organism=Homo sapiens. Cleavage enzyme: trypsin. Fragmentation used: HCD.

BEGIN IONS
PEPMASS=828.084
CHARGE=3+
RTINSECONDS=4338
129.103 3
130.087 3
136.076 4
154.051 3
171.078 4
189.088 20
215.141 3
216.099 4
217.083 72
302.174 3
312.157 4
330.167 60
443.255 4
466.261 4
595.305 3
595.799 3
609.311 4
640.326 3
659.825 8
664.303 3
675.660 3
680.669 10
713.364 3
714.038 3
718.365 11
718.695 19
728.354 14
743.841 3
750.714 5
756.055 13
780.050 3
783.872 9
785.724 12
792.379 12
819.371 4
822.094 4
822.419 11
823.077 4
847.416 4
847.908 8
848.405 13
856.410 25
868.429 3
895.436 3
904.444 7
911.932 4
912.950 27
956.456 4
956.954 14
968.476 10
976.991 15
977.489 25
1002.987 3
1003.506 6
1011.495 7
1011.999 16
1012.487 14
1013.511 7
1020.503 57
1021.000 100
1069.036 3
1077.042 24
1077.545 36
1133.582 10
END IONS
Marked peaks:
- 466.261: y8++
- 595.305: y10++ +EE
- 659.825: y11++ +E
- 728.354: y12++ +H
- 792.379: y13++ +Q
- 856.410: y14++ +Q
- 912.950: y15++ +L
- 976.991: y16++ +Q
- 1020.503: y17++ +S
- 1077.042: y18++ +L
- 718.365: y18+++
- 1133.582: y19++ +L
- 756.055: y19+++
- 217.083: b2+ +SE
- 330.167: b3+ +L
- 443.255: b4+ +L
- 129.103: y1-H2O+
- 130.087: y1-NH3+
- 783.872: y13-NH3++
- 847.416: y14-H2O++
- 847.908: y14-NH3++
- 904.444: y15-NH3++
- 968.476: y16-NH3++
- 1011.495: y17-H2O++
- 1011.999: y17-NH3++
- 312.157: b3-H2O+
- 640.326: b6-H2O+
- 189.088: a2+
- 302.174: a3+
- 822.419: precursor-NH3+++
- 216.099: internal SQ
- 718.695: y18+++ isotope
- 848.405: y14-NH3++ isotope
- 977.489: y16++ isotope
- 1021.000: y17++ isotope
- 1077.545: y18++ isotope
Top candidate: SELLSQLQQHEEESRAQRDAK [99%]
Modified residues: none | Backbone bonds with an ion: 11 of 20 | Protein match: Small ribosomal subunit protein mS31 (MRPS31, Q92665) | Organism: Homo sapiens | Order not fixed by the main ion series: S1-E2, S14-K21